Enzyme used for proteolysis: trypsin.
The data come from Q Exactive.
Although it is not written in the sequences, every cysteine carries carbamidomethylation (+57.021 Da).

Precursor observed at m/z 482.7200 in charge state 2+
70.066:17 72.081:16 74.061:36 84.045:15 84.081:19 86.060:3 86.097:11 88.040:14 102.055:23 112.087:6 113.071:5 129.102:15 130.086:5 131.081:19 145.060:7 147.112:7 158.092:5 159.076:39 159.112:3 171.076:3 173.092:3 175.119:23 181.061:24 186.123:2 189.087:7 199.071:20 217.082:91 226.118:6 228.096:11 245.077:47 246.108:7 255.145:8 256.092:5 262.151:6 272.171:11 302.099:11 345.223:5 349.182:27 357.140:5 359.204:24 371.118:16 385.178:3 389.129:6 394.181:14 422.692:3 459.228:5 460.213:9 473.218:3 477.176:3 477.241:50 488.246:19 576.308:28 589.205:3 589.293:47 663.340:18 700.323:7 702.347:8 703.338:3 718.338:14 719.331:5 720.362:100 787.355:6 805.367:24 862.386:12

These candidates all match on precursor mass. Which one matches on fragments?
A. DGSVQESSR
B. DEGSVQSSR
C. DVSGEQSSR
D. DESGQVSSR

Select B (DEGSVQSSR). Totals of matched b and y ions: 3 for A, 10 for B, 4 for C and 7 for D.

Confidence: near certain
Fragment ions:
175.119,y1
262.151,y2
349.182,y3
477.241,y4
576.308,y5
663.340,y6
720.362,y7
245.077,b2
302.099,b3
389.129,b4
158.092,y1-NH3
459.228,y4-H2O
460.213,y4-NH3
702.347,y7-H2O
703.338,y7-NH3
371.118,b4-H2O
88.040,a1
217.082,a2
145.060,int GS
72.081,immonium V
84.045,immonium E-H2O
102.055,immonium E
112.087,immonium R-NH3
Probable second peptide in the scan: TGSETESPR, 2+, precursor 482.22. Ions: b2 159.076, b3 246.108, y2 272.171, y3 359.204, y4 488.246, y5 589.293, y6 718.338, y7 805.367, y8 862.386